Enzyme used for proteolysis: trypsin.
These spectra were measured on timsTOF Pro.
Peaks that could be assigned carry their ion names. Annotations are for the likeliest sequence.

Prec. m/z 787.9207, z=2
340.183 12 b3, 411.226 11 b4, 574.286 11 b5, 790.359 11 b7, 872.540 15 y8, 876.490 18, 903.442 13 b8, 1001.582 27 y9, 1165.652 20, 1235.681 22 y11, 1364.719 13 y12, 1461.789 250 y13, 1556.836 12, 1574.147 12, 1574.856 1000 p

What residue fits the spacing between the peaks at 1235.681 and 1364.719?
Gap: 129.038 | Match: glutamate (E) | Residue mass: 129.043

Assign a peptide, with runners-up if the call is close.
1. IPEAYESLILDALK, fairly confident

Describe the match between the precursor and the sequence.
Calculated m/z: 787.9374; error: -21.2 ppm.

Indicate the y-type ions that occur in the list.
y8, y9, y11, y12 and y13.